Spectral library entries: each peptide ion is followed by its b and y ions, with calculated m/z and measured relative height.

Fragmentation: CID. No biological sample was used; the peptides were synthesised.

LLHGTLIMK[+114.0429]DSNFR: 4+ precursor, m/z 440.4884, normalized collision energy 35
175.12 2 y1
227.18 1 b2
261.66 4 b5(2+)
262.13 3 y4(2+)
318.20 3 b6(2+)
319.65 1 y5(2+)
322.19 5 y2
337.83 12 y7(3+)
364.23 2 b3
374.74 16 b7(2+)
375.52 27 y8(3+)
413.22 7 y9(3+)
421.26 7 b4
479.92 1 b12(3+)
506.24 100 y7(2+)
511.59 5 y12(3+)
522.30 6 b5
523.26 8 y4
528.94 2 b13(3+)
549.29 6 y13(3+)
561.33 9 b9(2+)
562.78 30 y8(2+)
618.84 8 b10(2+)
619.32 13 y9(2+)
635.39 27 b6
638.29 5 y5
748.47 5 b7
766.89 3 y12(2+)

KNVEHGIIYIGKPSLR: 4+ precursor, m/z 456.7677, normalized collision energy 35
175.12 8 y1
200.80 2 y5(3+)
222.45 1 b6(3+)
236.65 26 y4(2+)
243.15 4 b2
260.15 2 b7(3+)
288.20 5 y2
297.84 2 b8(3+)
300.70 4 y5(2+)
304.66 48 b5(2+)
311.86 2 y8(3+)
329.21 5 y6(2+)
333.17 4 b6(2+)
342.21 2 b3
349.55 2 y9(3+)
352.19 2 b9(3+)
375.24 19 y3
385.75 8 y7(2+)
387.24 5 y10(3+)
389.71 14 b7(2+)
406.25 2 y11(3+)
408.90 4 b11(3+)
446.26 21 b8(2+)
451.59 11 b12(3+)
451.94 2 y12(3+)
467.28 15 y8(2+)
471.26 6 b4
472.29 100 y4
483.95 6 b13(3+)
494.95 4 y13(3+)
512.96 5 b14(3+)
523.82 33 y9(2+)
527.79 49 b9(2+)
550.65 5 b15(3+)
565.99 82 y15(3+)
580.36 15 y10(2+)
584.33 20 b10(2+)
600.38 5 y5
608.32 49 b5
612.84 20 b11(2+)
657.40 10 y6
676.89 8 b12(2+)
741.92 5 y13(2+)
770.49 2 y7
778.42 7 b7
891.50 2 b8

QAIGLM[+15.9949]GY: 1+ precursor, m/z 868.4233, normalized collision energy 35
370.21 5 b4
386.14 37 y3
483.29 8 b5
499.22 10 y4
556.24 40 y5
630.33 17 b6
669.33 100 y6
687.35 12 b7
740.36 3 y7

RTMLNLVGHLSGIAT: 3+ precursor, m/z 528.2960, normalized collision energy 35
191.10 5 y2
365.21 3 b6(2+)
414.74 5 b7(2+)
427.74 2 y9(2+)
484.28 2 y10(2+)
502.28 2 b4
511.78 3 b9(2+)
568.32 3 b10(2+)
611.84 3 b11(2+)
616.32 3 b5
640.35 7 b12(2+)
696.89 100 b13(2+)
698.38 19 y7
729.41 5 b6
732.41 93 b14(2+)

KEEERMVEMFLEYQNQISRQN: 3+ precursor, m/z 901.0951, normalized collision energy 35
417.22 6 y3
504.25 20 y4
516.23 3 b4
575.78 1 y9(2+)
581.77 2 b9(2+)
617.34 11 y5
655.30 4 b10(2+)
696.85 1 y11(2+)
711.84 8 b11(2+)
745.40 7 y6
770.38 3 y12(2+)
776.36 27 b12(2+)
803.37 5 b6
835.90 6 y13(2+)
857.89 100 b13(2+)
859.44 30 y7
921.92 23 b14(2+)
978.95 12 b15(2+)
987.50 9 y8
1031.48 3 b8
1042.97 22 b16(2+)
1093.53 2 y17(2+)
1099.52 49 b17(2+)
1143.03 23 b18(2+)
1150.56 11 y9
1158.05 2 y18(2+)
1162.52 3 b9
1221.08 39 b19(2+)
1222.57 40 y19(2+)
1279.60 8 y10
1285.11 2 b20(2+)
1287.09 8 y20(2+)
1309.59 2 b10
1392.69 1 y11
1422.68 2 b11
1551.72 2 b12

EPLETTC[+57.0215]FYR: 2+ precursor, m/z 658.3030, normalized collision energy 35
338.18 24 y2
424.19 2 y6(2+)
469.23 2 b4
485.25 26 y3
488.71 4 y7(2+)
545.26 26 y8(2+)
593.78 3 y9(2+)
645.28 40 y4
746.33 66 y5
847.38 100 y6
976.42 25 y7
978.42 1 b8
1089.50 4 y8

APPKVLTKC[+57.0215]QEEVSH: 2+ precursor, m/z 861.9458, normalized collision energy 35
342.18 11 y3
394.24 3 b4
471.22 13 y4
493.31 23 b5
559.25 4 y9(2+)
600.26 15 y5
606.40 25 b6
615.79 7 y10(2+)
691.36 7 b12(2+)
707.45 63 b7
740.90 19 b13(2+)
777.90 86 y13(2+)
784.41 67 b14(2+)
826.43 100 y14(2+)
835.54 32 b8
888.35 57 y7
995.57 2 b9
1016.45 24 y8
1117.49 37 y9
1123.63 12 b10
1230.58 30 y10
1252.67 19 b11
1329.65 28 y11
1381.71 22 b12
1457.74 29 y12
1480.78 73 b13
1554.79 22 y13
1567.81 29 b14

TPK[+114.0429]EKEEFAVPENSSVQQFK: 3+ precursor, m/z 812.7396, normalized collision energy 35
550.30 2 y4
552.27 4 b8(2+)
570.29 2 b4
582.29 65 y10(2+)
587.79 15 b9(2+)
631.82 5 y11(2+)
637.32 100 b10(2+)
649.37 2 y5
685.85 3 b11(2+)
736.40 3 y6
750.37 2 b12(2+)
823.43 3 y7
850.91 3 b14(2+)
894.43 1 b15(2+)
937.47 5 y8
943.96 5 b16(2+)
956.47 1 b7
1007.99 2 b17(2+)
1066.52 2 y9
1072.02 2 b18(2+)
1103.54 2 b8
1145.55 5 b19(2+)
1163.57 54 y10
1174.57 3 b9
1262.64 1 y11
1273.64 24 b10

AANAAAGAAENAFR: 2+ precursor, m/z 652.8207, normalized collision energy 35
257.12 5 b3
322.19 20 y2
328.16 9 b4
393.22 8 y3
399.20 15 b5
453.73 5 y9(2+)
470.24 29 b6
507.27 20 y4
524.76 2 y11(2+)
527.26 7 b7
581.78 34 y12(2+)
598.29 17 b8
617.30 4 y13(2+)
636.31 37 y5
669.33 10 b9
707.35 53 y6
778.38 25 y7
798.37 13 b10
835.41 100 y8
906.44 57 y9
912.42 6 b11
977.48 24 y10
983.45 18 b12
1048.52 3 y11
1130.52 9 b13

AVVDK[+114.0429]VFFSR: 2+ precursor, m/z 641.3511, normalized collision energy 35
262.15 10 y2
270.18 2 b3
385.21 2 b4
409.22 24 y3
449.25 6 y6(2+)
506.76 10 y7(2+)
554.30 1 b9(2+)
556.29 100 y4
605.83 3 y9(2+)
627.35 7 b5
655.36 21 y5
726.41 14 b6
873.48 14 b7
897.49 9 y6
1012.52 15 y7
1020.55 10 b8
1107.58 4 b9
1111.59 8 y8

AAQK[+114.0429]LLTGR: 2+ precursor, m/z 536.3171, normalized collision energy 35
175.12 11 y1
232.14 46 y2
257.14 1 b4(2+)
271.14 6 b3
313.68 1 b5(2+)
333.19 100 y3
401.25 3 y6(2+)
420.75 4 b7(2+)
446.27 73 y4
449.26 2 b8(2+)
465.28 69 y7(2+)
500.80 31 y8(2+)
513.28 43 b4
559.36 62 y5
626.36 45 b5
739.45 72 b6
801.49 36 y6
840.49 39 b7
897.52 8 b8
929.55 9 y7